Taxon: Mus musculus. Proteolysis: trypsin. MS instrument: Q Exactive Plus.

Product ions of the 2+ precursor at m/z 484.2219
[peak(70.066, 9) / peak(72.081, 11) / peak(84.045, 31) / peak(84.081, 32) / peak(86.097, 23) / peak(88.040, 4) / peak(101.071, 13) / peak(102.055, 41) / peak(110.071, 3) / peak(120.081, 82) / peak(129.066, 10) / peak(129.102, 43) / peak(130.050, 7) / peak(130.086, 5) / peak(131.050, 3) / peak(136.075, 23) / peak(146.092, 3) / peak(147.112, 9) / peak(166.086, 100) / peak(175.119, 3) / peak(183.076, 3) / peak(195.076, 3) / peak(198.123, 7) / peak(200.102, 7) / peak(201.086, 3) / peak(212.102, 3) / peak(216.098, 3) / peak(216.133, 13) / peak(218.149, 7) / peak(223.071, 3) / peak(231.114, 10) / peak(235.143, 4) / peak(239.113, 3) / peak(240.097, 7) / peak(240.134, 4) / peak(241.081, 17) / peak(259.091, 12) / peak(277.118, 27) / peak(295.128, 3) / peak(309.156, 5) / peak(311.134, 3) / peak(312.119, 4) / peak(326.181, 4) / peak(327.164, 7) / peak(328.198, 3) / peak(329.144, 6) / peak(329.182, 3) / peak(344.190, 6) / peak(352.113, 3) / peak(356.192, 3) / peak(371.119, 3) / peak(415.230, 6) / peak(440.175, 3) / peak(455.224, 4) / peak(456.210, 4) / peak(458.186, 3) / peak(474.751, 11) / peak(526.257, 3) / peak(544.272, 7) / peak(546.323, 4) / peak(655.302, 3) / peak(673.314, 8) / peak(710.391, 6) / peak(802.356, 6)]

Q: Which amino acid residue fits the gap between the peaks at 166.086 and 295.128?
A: The gap equals 129.042 and corresponds to glutamate (E), which has a residue mass of 129.043.

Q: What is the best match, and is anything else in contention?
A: SKQAEEEF
Posterior probability: 99%

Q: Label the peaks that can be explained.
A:
ion	m/z
y1	166.086
F immonium	120.081
E immonium	102.055
K-NH3 immonium	84.081
E-H2O immonium	84.045
y2-H2O	277.118
b2	216.133
Q immonium	101.071
b6	673.314
b5	544.272
b3-NH3	327.164
b2-H2O	198.123
b7	802.356
QAE internal	329.144
b3	344.190
b4	415.230
b3-H2O	326.181
b6-H2O	655.302
b5-H2O	526.257
QAEE internal	458.186
KQA internal	328.198
QAE-H2O internal	311.134
y2	295.128

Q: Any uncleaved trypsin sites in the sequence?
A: 1: after K2.

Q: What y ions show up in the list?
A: y1 and y2.

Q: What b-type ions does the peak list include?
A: b2, b3, b4, b5, b6 and b7.

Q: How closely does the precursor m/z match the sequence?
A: Taking 484.2220 as the calculated m/z, the error equals -0.2 ppm.